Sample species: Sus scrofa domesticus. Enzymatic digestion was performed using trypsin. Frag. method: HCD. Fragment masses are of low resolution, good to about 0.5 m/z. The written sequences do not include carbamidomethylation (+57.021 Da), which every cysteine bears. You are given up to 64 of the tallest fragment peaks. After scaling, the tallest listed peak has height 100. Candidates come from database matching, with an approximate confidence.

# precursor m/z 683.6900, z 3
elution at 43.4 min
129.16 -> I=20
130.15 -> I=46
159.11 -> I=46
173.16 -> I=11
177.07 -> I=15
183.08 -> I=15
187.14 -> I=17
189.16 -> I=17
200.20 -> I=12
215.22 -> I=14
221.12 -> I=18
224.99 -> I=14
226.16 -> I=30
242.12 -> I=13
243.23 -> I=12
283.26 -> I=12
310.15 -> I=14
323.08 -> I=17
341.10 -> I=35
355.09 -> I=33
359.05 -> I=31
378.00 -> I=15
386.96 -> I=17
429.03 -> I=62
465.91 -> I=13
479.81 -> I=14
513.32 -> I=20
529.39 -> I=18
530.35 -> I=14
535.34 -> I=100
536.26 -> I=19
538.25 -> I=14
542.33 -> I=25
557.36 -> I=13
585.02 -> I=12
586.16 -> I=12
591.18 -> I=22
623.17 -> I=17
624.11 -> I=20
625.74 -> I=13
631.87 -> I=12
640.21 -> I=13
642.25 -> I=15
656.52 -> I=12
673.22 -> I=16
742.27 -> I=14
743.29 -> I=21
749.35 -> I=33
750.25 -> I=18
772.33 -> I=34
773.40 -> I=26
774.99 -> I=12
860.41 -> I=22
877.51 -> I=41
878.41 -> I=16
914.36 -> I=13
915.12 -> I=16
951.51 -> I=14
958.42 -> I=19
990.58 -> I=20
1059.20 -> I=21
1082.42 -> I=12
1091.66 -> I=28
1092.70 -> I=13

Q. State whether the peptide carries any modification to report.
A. No, nothing to report.

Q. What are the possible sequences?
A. GPKTECVWTLQVDPKYK
Confidence in the match: secure

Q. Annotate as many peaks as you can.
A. [(129.16, "y1-H2O"), (159.11, "imm(W)"), (283.26, "b3"), (310.15, "y2"), (386.96, "b7 2+"), (479.81, "b8 2+"), (513.32, "b5"), (535.34, "y4"), (536.26, "y4 iso1"), (673.22, "b6"), (749.35, "y6"), (750.25, "y6 iso1"), (772.33, "b7"), (860.41, "y7-NH3"), (877.51, "y7"), (878.41, "y7 iso1"), (958.42, "b8"), (990.58, "y8"), (1091.66, "y9"), (1092.70, "y9 iso1")]

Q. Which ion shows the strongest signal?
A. Peak m/z 535.34 -> y4: the last 4 residues (PKYK), charge 1+.